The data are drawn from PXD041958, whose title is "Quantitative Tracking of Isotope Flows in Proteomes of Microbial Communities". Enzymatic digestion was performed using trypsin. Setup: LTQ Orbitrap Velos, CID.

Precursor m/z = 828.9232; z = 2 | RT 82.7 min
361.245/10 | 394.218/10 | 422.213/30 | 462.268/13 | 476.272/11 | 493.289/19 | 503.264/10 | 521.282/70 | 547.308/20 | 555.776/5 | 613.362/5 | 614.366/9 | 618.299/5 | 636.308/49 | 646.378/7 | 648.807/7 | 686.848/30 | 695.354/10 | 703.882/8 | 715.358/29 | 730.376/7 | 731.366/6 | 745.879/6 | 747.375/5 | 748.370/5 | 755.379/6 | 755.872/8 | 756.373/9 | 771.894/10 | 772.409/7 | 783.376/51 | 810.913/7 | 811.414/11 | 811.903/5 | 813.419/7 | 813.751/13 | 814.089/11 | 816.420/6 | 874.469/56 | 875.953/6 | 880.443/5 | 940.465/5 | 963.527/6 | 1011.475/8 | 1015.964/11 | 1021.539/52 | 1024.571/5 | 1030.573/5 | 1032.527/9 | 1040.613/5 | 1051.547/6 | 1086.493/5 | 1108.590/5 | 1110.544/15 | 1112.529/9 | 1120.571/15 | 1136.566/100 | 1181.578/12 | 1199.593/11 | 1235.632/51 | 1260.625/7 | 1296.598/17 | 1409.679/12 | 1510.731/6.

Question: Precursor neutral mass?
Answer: That works out to 1655.832 Da: (m/z − 1.00728) × 2.

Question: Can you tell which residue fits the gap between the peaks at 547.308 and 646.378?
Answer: That is a gap of 99.070, so it matches valine (V) (residue mass 99.068).

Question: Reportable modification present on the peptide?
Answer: Yes, this peptide has deamidation on N7.

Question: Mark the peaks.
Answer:
y3 +LTK: 361.245
y4 +D: 476.272
y5 +A: 547.308
y6 +V: 646.378
y8 +PM: 874.469
y9 +F: 1021.539
y10 +N(deam): 1136.566
y11 +V: 1235.632
y12^2 +H: 686.848
y13^2 +G: 715.358
y14^2 +L: 771.894
b5: 422.213
b6 +V: 521.282
b7 +N(deam): 636.308
b8 +F: 783.376
b9 +P: 880.443
b10 +M: 1011.475
b11 +V: 1110.544
b11^2: 555.776
b12 +A: 1181.578
b13 +D: 1296.598
b13^2: 648.807
b14 +L: 1409.679
b15 +T: 1510.731
b15^2: 755.872
b6-18: 503.264
b7-18: 618.299
a5: 394.218
a6: 493.289
a8: 755.379
b15^2 13C: 756.373

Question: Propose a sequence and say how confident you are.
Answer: GGLGHVN(deam)FPMVADLTK, probability 99%